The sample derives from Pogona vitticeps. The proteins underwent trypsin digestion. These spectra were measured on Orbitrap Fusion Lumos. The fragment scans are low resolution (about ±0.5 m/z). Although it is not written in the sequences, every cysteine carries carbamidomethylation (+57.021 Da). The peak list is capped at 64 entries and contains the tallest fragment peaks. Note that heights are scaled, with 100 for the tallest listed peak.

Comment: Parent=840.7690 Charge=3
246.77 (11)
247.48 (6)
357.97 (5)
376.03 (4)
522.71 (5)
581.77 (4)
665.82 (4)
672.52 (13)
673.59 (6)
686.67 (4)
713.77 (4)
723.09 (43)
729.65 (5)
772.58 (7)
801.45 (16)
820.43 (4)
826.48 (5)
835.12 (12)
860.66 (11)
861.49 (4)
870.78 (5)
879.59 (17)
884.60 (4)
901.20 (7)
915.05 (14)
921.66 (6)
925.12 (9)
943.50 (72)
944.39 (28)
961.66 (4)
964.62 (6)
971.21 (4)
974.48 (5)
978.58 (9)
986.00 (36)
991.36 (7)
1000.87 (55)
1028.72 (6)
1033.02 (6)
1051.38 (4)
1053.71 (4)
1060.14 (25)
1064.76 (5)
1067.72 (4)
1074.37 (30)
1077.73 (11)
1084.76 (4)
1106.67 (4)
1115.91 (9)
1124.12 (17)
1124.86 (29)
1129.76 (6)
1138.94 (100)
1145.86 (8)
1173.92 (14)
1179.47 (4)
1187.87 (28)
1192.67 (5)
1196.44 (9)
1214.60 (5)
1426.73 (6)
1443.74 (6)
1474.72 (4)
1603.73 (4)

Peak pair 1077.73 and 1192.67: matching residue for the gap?
The step is 114.94; aspartate (D) has residue mass 115.03 and matches it.

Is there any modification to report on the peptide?
The answer is no.

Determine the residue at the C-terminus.
The residue is lysine (K).

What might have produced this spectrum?
IVSRTDELREEDVGTGAGLFEVK (99%)

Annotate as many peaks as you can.
943.50 [b18²⁺], 1187.87 [b22²⁺], 879.59 [b16²⁺], 801.45 [b7], 915.05 [b17²⁺], 672.52 [b6], 835.12 [prec-H2O³⁺], 860.66 [y16²⁺], 1077.73 [y11], 925.12 [y17²⁺], 978.58 [y10], 673.59 [b6+i], 921.66 [y9], 1426.73 [b12-NH3], 1443.74 [b12], 1033.02 [y19²⁺], 1064.76 [b20-H2O²⁺], 1192.67 [y12], 1053.71 [b9-NH3], 820.43 [y8], 961.66 [y10-NH3]

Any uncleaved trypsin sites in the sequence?
2; cleavage was missed after R4 and R9.

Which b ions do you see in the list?
b6, b7, b12, b16, b17, b18 and b22.

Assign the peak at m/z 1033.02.
The peak at m/z 1033.02 belongs to y19²⁺, i.e. the last 19 residues (TDELREEDVGTGAGLFEVK), charge 2+.

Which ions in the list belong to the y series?
y8, y9, y10, y11, y12, y16, y17 and y19.